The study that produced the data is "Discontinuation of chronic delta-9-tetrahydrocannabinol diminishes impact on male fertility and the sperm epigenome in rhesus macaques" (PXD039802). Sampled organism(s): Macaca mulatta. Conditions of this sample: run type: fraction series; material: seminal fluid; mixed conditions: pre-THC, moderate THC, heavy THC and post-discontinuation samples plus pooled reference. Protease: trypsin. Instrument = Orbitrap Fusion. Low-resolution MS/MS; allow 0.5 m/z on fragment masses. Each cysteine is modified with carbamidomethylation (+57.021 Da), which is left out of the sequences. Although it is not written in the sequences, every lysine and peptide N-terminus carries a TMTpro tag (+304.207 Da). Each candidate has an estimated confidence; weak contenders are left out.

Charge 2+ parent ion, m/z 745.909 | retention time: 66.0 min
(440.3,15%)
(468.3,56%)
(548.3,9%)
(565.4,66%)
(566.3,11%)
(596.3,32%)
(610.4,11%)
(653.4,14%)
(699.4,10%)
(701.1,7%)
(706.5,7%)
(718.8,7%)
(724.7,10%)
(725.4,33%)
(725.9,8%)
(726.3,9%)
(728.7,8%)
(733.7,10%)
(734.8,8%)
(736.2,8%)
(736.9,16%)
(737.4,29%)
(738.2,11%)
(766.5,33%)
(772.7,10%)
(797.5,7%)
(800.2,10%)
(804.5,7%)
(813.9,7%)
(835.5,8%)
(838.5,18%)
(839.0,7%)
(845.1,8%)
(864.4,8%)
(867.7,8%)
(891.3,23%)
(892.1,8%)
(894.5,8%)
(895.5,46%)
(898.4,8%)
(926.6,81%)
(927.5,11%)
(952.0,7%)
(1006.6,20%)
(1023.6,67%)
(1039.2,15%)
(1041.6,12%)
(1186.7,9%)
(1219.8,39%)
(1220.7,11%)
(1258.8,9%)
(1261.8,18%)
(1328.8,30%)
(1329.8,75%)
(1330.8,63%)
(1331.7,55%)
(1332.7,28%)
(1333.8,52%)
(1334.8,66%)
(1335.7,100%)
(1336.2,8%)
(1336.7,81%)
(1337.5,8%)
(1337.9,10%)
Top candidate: YQGLCPPVPR
Match confidence: 0.99
PTMs: only the fixed ones
Monoisotopic mass: 1489.8036 Da
Intensity explained: 39%
Backbone bonds with an ion: 6 of 9
Precursor neutral mass: 1489.803 Da
Order taken from the database: P6-V8, P9-R10
Assigned peaks: 926.6: b5 | 1023.6: y9 | 565.4: y5 | 468.3: y4 or b1 | 895.5: y8 | 1219.8: b8 | 725.4: y6 | 766.5: b4 | 596.3: b2 | 1006.6: b6-NH3 or y9-NH3 | 838.5: y7 | 736.9: p-H2O^2 | 440.3: a1 | 653.4: b3 | 1220.7: b8 iso1 | 927.5: b5 iso1 | 566.3: y5 iso1 | 548.3: y5-NH3